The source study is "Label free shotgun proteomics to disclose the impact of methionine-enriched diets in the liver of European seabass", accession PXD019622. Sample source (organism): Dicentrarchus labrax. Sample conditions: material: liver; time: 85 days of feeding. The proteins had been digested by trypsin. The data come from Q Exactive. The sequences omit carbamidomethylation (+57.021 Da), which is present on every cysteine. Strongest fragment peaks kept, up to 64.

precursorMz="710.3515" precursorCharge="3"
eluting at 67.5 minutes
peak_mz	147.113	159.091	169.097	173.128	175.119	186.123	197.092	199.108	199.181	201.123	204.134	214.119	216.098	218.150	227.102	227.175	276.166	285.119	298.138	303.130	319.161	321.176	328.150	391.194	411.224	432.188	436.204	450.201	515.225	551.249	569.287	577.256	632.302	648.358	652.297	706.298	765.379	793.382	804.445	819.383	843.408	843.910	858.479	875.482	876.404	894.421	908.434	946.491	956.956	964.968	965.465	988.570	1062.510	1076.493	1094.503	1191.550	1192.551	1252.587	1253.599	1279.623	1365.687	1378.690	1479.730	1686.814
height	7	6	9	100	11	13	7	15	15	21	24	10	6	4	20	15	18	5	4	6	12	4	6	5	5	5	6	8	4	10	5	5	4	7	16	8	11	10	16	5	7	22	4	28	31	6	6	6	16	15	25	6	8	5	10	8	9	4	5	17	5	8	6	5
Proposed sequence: TVTNSFTVGKEAEITTMDGK
ID confidence: confident, 99%
Mods: none; Calculated monoisotopic mass: 2128.0358 Da; Precursor error: -1.5 ppm; Bonds covered: 14 of 19; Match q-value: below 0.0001; Residues the ladder does not order: T1-V2, T3-F6, G9-K10
Annotation: 147.113 y(1) | 204.134 y(2) | 319.161 y(3) | 450.201 y(4) | 551.249 y(5) | 652.297 y(6) | 765.379 y(7) | 894.421 y(8) | 965.465 y(9) | 1094.503 y(10) | 1279.623 y(12) | 1378.690 y(13) | 1479.730 y(14) | 964.968 y(18)++ | 201.123 b(2) | 186.123 y(2)-H2O | 432.188 y(4)-H2O | 876.404 y(8)-H2O | 1076.493 y(10)-H2O | 632.302 b(6)-H2O | 173.128 a(2) | 216.098 TN internal | 285.119 TNS-H2O internal | 303.130 TNS internal